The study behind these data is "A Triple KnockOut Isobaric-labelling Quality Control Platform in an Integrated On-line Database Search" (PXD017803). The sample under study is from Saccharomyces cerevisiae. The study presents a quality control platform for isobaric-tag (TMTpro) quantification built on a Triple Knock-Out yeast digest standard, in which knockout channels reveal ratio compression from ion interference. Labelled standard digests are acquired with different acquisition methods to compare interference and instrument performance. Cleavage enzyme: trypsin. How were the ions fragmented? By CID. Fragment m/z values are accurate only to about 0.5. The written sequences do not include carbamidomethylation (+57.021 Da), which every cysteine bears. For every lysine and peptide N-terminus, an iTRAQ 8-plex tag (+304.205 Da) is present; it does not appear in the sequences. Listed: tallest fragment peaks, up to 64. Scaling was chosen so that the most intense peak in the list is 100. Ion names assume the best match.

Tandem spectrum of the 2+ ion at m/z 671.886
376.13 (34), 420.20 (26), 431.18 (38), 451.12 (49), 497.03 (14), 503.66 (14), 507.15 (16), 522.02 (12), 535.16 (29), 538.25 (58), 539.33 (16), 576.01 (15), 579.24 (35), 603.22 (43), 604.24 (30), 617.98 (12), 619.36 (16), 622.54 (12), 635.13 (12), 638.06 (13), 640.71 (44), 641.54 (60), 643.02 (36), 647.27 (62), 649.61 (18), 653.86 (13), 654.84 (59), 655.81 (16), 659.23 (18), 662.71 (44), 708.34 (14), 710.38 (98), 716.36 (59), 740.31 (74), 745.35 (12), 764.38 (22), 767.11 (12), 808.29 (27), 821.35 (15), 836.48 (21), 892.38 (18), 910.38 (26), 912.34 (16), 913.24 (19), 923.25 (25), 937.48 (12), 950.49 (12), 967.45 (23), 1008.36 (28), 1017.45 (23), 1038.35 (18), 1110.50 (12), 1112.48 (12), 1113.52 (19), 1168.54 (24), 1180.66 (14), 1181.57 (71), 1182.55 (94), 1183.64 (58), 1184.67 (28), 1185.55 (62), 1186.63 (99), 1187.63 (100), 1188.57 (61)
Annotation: 451.12 y1 +K; 522.02 y2 +A; 579.24 y3 +G; 708.34 y4 +E; 836.48 y5 +Q; 967.45 y6 +M; 376.13 b1 +A; 507.15 b2 +M; 635.13 b3 +Q; 764.38 b4 +E; 821.35 b5 +G; 892.38 b6 +A; 662.71 precursor-H2O^2+
Sequence: AMQEGAK, probability 90%
Backbone bonds with an ion: 6 of 6
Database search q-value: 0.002
From protein: Vacuolar-sorting protein SNF7 (SNF7, P39929)
Protein positions: 106-112
Precursor neutral mass: 1341.757 Da